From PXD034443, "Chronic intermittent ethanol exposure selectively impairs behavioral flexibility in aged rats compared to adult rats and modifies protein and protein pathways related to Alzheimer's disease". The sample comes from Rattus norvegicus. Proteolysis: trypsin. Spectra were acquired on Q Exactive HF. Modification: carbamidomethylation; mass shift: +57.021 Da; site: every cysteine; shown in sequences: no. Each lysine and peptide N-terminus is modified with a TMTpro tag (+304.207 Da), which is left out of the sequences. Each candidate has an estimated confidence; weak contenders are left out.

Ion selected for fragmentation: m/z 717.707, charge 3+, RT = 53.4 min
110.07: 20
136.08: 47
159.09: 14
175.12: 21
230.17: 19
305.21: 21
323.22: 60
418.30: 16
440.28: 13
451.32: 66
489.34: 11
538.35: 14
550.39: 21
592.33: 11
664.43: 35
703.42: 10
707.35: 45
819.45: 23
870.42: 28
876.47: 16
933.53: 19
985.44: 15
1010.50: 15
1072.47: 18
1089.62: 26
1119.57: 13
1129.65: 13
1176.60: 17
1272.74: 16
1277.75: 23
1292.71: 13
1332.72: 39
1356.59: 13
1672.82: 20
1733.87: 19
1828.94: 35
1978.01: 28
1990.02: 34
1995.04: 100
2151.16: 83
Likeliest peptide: SAEDYN[+0.9840]SSNTLNVK, probability 99%
Chemical formula: C79[13C]14H149N19[15N]4O34 | Intensity explained: 30% | Bonds covered: 8 of 13 | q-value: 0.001 | Taxon: Rattus norvegicus | Measured neutral mass: 2150.099 Da
Fragment ions: 136.08 = Imm-Y, 305.21 = cleaved tag, 451.32 = y1, 550.39 = y2, 592.33 = b3, 664.43 = y3, 707.35 = b4, 870.42 = b5, 985.44 = b6, 1072.47 = b7, 1356.59 = b10-18